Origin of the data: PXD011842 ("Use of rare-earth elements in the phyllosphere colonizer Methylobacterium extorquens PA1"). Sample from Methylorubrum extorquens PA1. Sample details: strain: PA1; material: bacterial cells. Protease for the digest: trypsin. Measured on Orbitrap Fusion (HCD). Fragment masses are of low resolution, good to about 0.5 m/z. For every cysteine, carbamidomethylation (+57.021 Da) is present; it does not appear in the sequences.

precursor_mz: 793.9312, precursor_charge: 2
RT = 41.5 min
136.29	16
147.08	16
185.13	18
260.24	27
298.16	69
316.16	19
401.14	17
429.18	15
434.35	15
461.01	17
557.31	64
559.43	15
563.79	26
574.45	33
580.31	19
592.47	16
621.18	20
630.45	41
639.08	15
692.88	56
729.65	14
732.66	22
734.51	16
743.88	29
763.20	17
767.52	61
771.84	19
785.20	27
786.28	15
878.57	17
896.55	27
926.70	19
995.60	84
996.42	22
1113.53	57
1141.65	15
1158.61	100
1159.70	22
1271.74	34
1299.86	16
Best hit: TTLLYVEHANGQIK - high
Mods: none
Chemical formula: C71H115N19O22
Calculated monoisotopic mass: 1585.8464 Da
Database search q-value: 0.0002
Peak labels:
136.29	16 Y immonium
147.08	16 y1
185.13	18 b2-H2O
260.24	27 y2
298.16	69 b3-H2O
316.16	19 b3
401.14	17 n/a
429.18	15 b4
434.35	15 n/a
461.01	17 n/a
557.31	64 n/a
559.43	15 y5
563.79	26 n/a
574.45	33 b5-H2O
580.31	19 n/a
592.47	16 b5
621.18	20 n/a
630.45	41 y6
639.08	15 n/a
692.88	56 y12++
729.65	14 n/a
732.66	22 n/a
734.51	16 y13-H2O++
743.88	29 n/a
763.20	17 n/a
767.52	61 y7
771.84	19 n/a
785.20	27 parent-H2O++
786.28	15 n/a
878.57	17 y8-H2O
896.55	27 y8
926.70	19 n/a
995.60	84 y9
996.42	22 y9 isotope
1113.53	57 n/a
1141.65	15 y10-NH3
1158.61	100 y10
1159.70	22 y10 isotope
1271.74	34 y11
1299.86	16 n/a